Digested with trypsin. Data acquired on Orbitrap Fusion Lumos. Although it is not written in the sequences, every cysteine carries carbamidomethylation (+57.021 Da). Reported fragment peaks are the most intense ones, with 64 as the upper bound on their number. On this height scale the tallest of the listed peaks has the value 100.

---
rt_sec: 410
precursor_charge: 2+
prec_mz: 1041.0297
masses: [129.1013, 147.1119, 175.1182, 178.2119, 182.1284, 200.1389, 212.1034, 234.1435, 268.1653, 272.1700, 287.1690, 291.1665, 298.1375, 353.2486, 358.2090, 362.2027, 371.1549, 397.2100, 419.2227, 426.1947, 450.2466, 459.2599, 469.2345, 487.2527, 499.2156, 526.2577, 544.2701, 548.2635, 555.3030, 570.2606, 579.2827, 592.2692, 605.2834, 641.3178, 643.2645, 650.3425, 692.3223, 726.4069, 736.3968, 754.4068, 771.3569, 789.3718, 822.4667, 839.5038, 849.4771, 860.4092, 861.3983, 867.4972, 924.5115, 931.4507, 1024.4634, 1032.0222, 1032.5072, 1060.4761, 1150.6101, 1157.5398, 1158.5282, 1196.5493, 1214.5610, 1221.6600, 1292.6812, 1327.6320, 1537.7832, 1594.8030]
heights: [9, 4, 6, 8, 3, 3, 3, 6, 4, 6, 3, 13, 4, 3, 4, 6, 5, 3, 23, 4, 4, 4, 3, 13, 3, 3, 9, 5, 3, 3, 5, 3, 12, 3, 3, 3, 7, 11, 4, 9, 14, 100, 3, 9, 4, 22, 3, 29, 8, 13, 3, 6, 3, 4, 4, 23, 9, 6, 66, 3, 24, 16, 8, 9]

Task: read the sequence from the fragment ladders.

A precursor at m/z 1041.0297 with charge 2+ means a neutral mass of 2080.045 Da.

The y series is read from the C-terminus and starts from water plus a proton (19.018):
y1 147.1119: +128.0941 = K
y2 234.1435: +87.0316 = S
y3 291.1665: +57.0230 = G
y4 362.2027: +71.0362 = A
y5 419.2227: +57.0200 = G
y6 548.2635: +129.0408 = E
y7 605.2834: +57.0199 = G
y8 692.3223: +87.0389 = S
y9 789.3718: +97.0495 = P
y10 860.4092: +71.0374 = A
y11 931.4507: +71.0415 = A
y12 1060.4761: +129.0254 = E
y13 1157.5398: +97.0637 = P
y14 1214.5610: +57.0212 = G
y15 1327.6320: +113.0710 = L/I
y17 1537.7832: +210.1512 = a gap that fits L/I + P (order open)
y18 1594.8030: +57.0198 = G
Between the last y ion and the whole peptide (MH+): 486.25 = a gap (residues unknown)

Here is the b series, read from the N-terminus and starting from a proton (1.007):
b2 200.1389: +199.1316 = a gap that fits A + K (order open)
b3 287.1690: +87.0301 = S
b4 358.2090: +71.0400 = A
b5 487.2527: +129.0437 = E
b6 544.2701: +57.0174 = G
b7 641.3178: +97.0477 = P
b8 754.4068: +113.0890 = L/I
b9 867.4972: +113.0904 = L/I
b10 924.5115: +57.0143 = G
b12 1150.6101: +226.0986 = a gap that fits E + P (order open)
b13 1221.6600: +71.0499 = A
b14 1292.6812: +71.0212 = A

These singly charged ions give only part of the sequence: <199.1316>SAEGPLLGPEAAPSGEGAGSK. L = Leu or Ile.

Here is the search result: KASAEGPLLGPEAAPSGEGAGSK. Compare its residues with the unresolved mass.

KA weighs 199.132, for the gap of 199.1316.
Peptide mass: 2080.044 Da (calculated).

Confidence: 0.99
What each peak is:
  129.1013 y1-H2O
  147.1119 y1
  182.1284 b2-H2O
  200.1389 b2
  234.1435 y2
  268.1653 internal GPL
  287.1690 b3
  291.1665 y3
  298.1375 internal PEA
  358.2090 b4
  362.2027 y4
  371.1549 internal PSGE
  397.2100 internal EGPL
  419.2227 y5
  469.2345 b5-H2O
  487.2527 b5
  499.2156 internal PSGEGA
  526.2577 b6-H2O
  544.2701 b6
  548.2635 y6
  570.2606 y13-H2O^2+
  579.2827 y13^2+
  605.2834 y7
  641.3178 b7
  692.3223 y8
  736.3968 b8-H2O
  754.4068 b8
  771.3569 y9-H2O
  789.3718 y9
  849.4771 b9-H2O
  860.4092 y10
  867.4972 b9
  924.5115 b10
  931.4507 y11
  1032.0222 precursor-H2O^2+
  1032.5072 precursor-NH3^2+
  1060.4761 y12
  1150.6101 b12
  1157.5398 y13
  1196.5493 y14-H2O
  1214.5610 y14
  1221.6600 b13
  1292.6812 b14
  1327.6320 y15
  1537.7832 y17
  1594.8030 y18